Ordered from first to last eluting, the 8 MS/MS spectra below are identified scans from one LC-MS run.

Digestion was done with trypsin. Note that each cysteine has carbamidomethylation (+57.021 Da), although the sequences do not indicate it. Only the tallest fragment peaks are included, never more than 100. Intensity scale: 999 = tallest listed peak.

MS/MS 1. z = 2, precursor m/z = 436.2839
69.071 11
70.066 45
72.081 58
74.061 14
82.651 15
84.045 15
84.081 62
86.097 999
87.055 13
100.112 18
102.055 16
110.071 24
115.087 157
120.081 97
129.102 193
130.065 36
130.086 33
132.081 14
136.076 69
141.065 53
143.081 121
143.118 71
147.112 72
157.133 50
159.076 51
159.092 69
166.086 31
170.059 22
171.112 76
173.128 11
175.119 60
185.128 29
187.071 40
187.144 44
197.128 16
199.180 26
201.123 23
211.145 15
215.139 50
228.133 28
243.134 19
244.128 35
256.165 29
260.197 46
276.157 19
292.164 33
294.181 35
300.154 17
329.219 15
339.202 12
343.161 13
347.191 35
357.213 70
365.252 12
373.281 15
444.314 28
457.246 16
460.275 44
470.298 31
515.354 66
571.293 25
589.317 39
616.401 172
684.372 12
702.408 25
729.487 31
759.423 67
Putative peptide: AAITAALIK
Confidence: firm, 99%
Lower-ranked matches: n/a
Peak assignments:
147.11  y1
260.20  y2
373.28  y3
444.31  y4
515.35  y5
616.40  y6
729.49  y7
143.08  b2
256.17  b3
357.21  b4
129.10  y1-H2O
130.09  y1-NH3
339.20  b4-H2O
115.09  a2
329.22  a4
157.13  internal AI-CO
185.13  internal AI
187.14  internal IT-CO
197.13  internal IT-H2O
215.14  internal IT
244.13  internal TAA
74.06  Imm-T
84.08  Imm-K-NH3
86.10  Imm-L/I

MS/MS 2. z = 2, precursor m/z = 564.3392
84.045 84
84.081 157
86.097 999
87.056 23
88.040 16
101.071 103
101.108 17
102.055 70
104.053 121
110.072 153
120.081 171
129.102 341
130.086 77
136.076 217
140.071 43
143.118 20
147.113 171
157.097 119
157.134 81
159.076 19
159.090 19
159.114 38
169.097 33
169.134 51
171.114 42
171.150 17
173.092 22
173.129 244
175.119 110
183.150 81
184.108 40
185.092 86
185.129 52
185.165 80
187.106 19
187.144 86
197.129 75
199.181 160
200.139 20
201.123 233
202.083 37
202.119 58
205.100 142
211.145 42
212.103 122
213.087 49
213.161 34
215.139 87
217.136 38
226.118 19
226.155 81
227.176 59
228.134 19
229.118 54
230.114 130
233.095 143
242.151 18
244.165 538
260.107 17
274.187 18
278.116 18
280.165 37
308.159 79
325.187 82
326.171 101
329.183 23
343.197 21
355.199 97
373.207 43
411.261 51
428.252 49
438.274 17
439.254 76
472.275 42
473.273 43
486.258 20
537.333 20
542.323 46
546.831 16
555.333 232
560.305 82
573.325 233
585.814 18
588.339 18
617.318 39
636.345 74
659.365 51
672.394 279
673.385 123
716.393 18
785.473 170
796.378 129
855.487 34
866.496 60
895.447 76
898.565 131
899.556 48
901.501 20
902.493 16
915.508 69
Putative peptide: QTLLVTVEPK
Confidence: firm, 99%
Lower-ranked matches: n/a
Peak assignments:
147.11  y1
244.17  y2
373.21  y3
472.28  y4
573.33  y5
672.39  y6
785.47  y7
898.57  y8
230.11  b2
343.20  b3
129.10  y1-H2O
130.09  y1-NH3
226.16  y2-H2O
355.20  y3-H2O
212.10  b2-H2O
213.09  b2-NH3
325.19  b3-H2O
326.17  b3-NH3
438.27  b4-H2O
439.25  b4-NH3
537.33  b5-H2O
866.50  b8-H2O
101.07  a1
202.12  a2
555.33  parent-H2O++
173.13  internal VT-CO
185.17  internal LV-CO
187.14  internal TL-CO
197.13  internal TL-H2O
199.18  internal LL-CO
201.12  internal VT
213.16  internal LV
215.14  internal TL
227.18  internal LL
229.12  internal VE
84.05  Imm-E-H2O
84.08  Imm-K-NH3
86.10  Imm-L/I
101.11  Imm-K
102.06  Imm-E

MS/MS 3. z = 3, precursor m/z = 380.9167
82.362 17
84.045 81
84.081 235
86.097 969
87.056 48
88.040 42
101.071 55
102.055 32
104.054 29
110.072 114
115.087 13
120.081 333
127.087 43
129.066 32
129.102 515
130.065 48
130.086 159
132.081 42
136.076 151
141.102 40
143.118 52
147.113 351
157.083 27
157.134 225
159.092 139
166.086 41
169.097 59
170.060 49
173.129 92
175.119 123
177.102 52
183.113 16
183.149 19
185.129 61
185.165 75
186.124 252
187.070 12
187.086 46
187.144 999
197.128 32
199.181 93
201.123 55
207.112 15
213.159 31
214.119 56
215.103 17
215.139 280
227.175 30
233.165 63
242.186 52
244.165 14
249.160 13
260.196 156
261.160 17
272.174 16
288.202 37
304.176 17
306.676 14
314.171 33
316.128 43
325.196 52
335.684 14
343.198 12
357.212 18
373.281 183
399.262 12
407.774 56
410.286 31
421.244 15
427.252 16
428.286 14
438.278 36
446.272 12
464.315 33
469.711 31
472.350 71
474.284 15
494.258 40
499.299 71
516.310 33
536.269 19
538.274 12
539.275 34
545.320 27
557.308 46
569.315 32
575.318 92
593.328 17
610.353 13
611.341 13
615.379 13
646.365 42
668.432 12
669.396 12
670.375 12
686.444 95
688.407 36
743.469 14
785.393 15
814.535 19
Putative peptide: NVIKDVVLLK
Confidence: firm, 99%
Lower-ranked matches: n/a
Peak assignments:
147.11  y1
260.20  y2
373.28  y3
187.14  y3++
472.35  y4
686.44  y6
814.54  y7
407.77  y7++
464.32  y8++
214.12  b2
669.40  b6
129.10  y1-H2O
130.09  y1-NH3
242.19  y2-H2O
668.43  y6-H2O
399.26  y7-NH3++
87.06  a1
186.12  a2
185.17  internal VI-CO
199.18  internal LL-CO
213.16  internal VI
215.10  internal DV
227.18  internal LL
314.17  internal DVV
343.20  internal KDV
357.21  internal IKD
427.25  internal DVVL
84.08  Imm-K-NH3
86.10  Imm-L/I
88.04  Imm-D

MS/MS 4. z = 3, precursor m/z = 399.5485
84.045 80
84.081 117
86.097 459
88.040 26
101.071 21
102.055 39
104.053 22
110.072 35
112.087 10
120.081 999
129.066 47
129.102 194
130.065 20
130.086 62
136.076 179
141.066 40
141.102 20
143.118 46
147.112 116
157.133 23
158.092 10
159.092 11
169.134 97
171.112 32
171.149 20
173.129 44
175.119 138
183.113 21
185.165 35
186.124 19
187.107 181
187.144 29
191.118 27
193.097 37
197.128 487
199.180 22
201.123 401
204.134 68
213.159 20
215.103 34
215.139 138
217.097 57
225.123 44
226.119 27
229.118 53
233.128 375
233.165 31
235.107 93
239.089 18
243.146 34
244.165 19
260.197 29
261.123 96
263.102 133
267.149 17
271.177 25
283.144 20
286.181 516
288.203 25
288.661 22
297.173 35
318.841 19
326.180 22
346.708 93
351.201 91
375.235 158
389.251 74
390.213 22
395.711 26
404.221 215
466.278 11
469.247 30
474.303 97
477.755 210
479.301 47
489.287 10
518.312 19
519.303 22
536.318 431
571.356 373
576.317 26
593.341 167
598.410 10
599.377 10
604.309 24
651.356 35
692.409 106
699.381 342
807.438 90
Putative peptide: ELFDVNKFGK
Confidence: firm, 99%
Lower-ranked matches: n/a
Peak assignments:
147.11  y1
204.13  y2
351.20  y3
479.30  y4
593.34  y5
297.17  y5++
692.41  y6
346.71  y6++
807.44  y7
404.22  y7++
477.76  y8++
318.84  y8+++
129.10  y1-H2O
130.09  y1-NH3
186.12  y2-H2O
187.11  y2-NH3
576.32  y5-NH3
288.66  y5-NH3++
395.71  y7-NH3++
469.25  y8-NH3++
225.12  b2-H2O
102.06  a1
215.14  a2
390.21  internal NKF
84.05  Imm-E-H2O
84.08  Imm-K-NH3
86.10  Imm-L/I
88.04  Imm-D
120.08  Imm-F

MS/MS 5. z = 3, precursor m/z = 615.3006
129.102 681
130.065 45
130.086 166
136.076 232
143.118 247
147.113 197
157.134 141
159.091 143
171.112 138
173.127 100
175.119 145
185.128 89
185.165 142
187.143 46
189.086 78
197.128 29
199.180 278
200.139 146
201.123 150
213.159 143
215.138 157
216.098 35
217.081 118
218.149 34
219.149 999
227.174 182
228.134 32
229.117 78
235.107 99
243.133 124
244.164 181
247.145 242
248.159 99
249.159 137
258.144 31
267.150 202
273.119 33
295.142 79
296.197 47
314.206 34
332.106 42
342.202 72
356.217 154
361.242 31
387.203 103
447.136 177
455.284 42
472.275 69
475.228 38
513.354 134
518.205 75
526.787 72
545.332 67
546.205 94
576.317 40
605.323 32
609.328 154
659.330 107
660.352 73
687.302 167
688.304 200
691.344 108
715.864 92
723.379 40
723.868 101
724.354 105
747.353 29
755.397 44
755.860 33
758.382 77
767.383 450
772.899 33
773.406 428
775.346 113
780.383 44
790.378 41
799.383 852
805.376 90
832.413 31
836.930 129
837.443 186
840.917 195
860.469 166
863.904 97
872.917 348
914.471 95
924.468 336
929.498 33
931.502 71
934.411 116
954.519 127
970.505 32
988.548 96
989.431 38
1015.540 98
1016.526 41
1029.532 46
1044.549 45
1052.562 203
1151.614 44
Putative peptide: VFSEDDVKSLDTM[Oxidation]LTK
Confidence: good, 90%
Lower-ranked matches: n/a
Peak assignments:
147.11  y1
248.16  y2
361.24  y3
609.33  y5
724.35  y6
837.44  y7
924.47  y8
1052.56  y9
526.79  y9++
1151.61  y10
576.32  y10++
691.34  y12++
755.86  y13++
799.38  y14++
872.92  y15++
247.15  b2
129.10  y1-H2O
130.09  y1-NH3
660.35  y6-CH4SO
860.47  y8-CH4SO
723.87  y13-CH4SO++
747.35  y13-NH3++
767.38  y14-CH4SO++
840.92  y15-CH4SO++
863.90  y15-H2O++
219.15  a2
332.11  internal SED
447.14  internal SEDD

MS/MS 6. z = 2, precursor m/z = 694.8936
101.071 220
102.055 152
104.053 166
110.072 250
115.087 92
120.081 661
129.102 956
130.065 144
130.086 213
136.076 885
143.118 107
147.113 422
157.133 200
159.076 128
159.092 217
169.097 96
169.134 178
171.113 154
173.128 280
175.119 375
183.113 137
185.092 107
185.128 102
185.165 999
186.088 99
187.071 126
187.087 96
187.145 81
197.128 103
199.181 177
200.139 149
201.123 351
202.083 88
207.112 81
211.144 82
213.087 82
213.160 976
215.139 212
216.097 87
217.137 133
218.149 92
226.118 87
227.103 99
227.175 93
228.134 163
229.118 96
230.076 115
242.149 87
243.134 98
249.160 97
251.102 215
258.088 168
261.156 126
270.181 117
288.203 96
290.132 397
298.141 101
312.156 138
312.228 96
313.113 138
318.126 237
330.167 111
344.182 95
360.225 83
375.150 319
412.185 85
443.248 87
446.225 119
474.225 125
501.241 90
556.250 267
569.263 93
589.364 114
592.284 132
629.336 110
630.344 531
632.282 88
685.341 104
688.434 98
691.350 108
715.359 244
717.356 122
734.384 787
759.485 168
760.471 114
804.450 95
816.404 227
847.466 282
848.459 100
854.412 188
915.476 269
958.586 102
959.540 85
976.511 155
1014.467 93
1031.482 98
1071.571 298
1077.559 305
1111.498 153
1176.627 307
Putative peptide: IVVTELPYNVNK
Confidence: firm, 99%
Lower-ranked matches: n/a
Peak assignments:
147.11  y1
261.16  y2
360.23  y3
734.38  y6
847.47  y7
976.51  y8
1077.56  y9
1176.63  y10
213.16  b2
312.23  b3
129.10  y1-H2O
130.09  y1-NH3
717.36  y6-NH3
185.17  a2
312.16  internal VTE-H2O
330.17  internal VTE
344.18  internal TEL
443.25  internal VTEL
102.06  Imm-E
136.08  Imm-Y

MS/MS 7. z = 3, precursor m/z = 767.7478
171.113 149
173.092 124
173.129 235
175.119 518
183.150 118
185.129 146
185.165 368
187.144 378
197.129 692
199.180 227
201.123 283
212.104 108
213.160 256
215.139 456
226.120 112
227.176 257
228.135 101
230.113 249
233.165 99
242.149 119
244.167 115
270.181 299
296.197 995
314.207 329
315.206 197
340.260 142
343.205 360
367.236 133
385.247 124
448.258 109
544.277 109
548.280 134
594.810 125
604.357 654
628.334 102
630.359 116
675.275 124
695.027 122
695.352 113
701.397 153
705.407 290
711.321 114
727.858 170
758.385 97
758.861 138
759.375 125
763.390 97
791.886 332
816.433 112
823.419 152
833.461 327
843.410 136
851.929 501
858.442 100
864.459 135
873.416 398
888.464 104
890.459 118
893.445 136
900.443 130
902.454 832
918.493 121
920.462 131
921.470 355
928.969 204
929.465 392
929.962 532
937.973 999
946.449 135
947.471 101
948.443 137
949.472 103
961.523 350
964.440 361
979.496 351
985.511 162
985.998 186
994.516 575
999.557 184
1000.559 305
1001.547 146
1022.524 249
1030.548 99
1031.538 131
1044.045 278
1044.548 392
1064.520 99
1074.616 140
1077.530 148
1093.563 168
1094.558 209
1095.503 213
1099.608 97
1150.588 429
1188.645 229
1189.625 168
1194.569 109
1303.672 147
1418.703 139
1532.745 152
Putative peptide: ITVIATGLNDDNLQQTPFGKR
Confidence: firm, 99%
Lower-ranked matches: n/a
Peak assignments:
175.12  y1
604.36  y5
705.41  y6
833.46  y7
961.52  y8
1074.62  y9
1188.65  y10
1303.67  y11
1418.70  y12
1532.75  y13
823.42  y14++
851.93  y15++
902.45  y16++
937.97  y17++
994.52  y18++
1044.05  y19++
215.14  b2
314.21  b3
343.21  y3-NH3
816.43  y7-NH3
843.41  y15-NH3++
893.45  y16-H2O++
928.97  y17-H2O++
929.47  y17-NH3++
985.51  y18-H2O++
986.00  y18-NH3++
197.13  b2-H2O
296.20  b3-H2O
187.14  a2
171.11  internal GL
173.09  internal AT
173.13  internal TV-CO
185.13  internal IA
185.17  internal VI-CO
201.12  internal TV
212.10  internal QT-H2O
213.16  internal VI
228.14  internal LN
230.11  internal QT
242.15  internal LQ
385.25  internal TVIA
929.96  y17-NH3++ isotope
1044.55  y19++ isotope

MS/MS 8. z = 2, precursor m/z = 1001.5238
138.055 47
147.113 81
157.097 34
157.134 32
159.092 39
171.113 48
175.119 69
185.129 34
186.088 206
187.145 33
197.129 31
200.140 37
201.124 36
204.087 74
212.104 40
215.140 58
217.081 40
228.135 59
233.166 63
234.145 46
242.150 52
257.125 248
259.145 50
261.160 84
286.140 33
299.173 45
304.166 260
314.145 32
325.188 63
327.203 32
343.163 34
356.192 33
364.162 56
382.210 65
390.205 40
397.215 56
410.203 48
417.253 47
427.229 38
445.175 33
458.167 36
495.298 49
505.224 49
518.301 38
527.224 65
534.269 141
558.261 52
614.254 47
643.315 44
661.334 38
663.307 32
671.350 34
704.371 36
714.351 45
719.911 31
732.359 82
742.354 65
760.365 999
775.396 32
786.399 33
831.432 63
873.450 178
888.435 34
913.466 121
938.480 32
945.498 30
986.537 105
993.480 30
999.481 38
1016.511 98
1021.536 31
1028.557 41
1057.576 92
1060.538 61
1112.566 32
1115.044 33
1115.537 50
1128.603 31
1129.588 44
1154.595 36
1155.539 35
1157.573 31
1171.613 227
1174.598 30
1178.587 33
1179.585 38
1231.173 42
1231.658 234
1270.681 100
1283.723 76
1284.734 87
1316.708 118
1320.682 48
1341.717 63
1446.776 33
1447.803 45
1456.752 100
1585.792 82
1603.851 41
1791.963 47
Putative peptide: GVFLEDAVNALIPEHYSK
Confidence: good, 90%
Lower-ranked matches: n/a
Peak assignments:
147.11  y1
234.15  y2
397.22  y3
534.27  y4
663.31  y5
760.37  y6
873.45  y7
986.54  y8
1057.58  y9
1171.61  y10
1270.68  y11
1341.72  y12
1456.75  y13
1585.79  y14
157.10  b2
304.17  b3
417.25  b4
732.36  b7
831.43  b8
1016.51  b10
1129.59  b11
742.35  y6-H2O
1154.60  y10-NH3
643.32  b6-H2O
714.35  b7-H2O
999.48  b10-NH3
1112.57  b11-NH3
157.13  internal AL-CO
171.11  internal AV
185.13  internal AL
186.09  internal NA
233.17  internal FL-CO
261.16  internal FL
286.14  internal DAV
299.17  internal NAL
356.19  internal AVNA
364.16  internal PEH
390.21  internal FLE
527.22  internal PEHY